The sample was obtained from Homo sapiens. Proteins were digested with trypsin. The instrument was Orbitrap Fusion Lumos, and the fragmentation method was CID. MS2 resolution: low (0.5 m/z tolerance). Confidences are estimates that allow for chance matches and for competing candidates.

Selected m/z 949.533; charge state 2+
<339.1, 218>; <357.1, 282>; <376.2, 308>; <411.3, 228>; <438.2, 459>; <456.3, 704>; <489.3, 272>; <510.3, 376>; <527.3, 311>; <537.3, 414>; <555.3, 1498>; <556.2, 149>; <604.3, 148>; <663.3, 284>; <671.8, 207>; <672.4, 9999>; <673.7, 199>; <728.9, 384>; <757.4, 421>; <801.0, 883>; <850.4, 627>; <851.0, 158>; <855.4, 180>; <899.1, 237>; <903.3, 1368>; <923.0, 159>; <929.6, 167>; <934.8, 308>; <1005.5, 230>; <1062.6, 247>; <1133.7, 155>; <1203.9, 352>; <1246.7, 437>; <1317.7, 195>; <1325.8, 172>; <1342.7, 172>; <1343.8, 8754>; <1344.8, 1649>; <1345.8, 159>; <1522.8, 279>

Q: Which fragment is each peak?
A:
| m/z | ion |
|---|---|
| 376.2 | y1 |
| 489.3 | y2 |
| 527.3 | a6 |
| 537.3 | b6-H2O |
| 555.3 | b6 |
| 556.2 | b6 M+1 |
| 604.3 | y3 |
| 663.3 | y10-H2O^2 |
| 672.4 | y10^2 |
| 728.9 | y11^2 |
| 757.4 | y12^2 |
| 801.0 | y13^2 |
| 850.4 | y14^2 |
| 1005.5 | y6 |
| 1062.6 | y7 |
| 1246.7 | y9 |
| 1343.8 | y10 |
| 1344.8 | y10 M+1 |
| 1522.8 | b15 |

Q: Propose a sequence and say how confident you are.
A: VVVSGLPPSGSWQDLK(+229.16) (prob. 99%)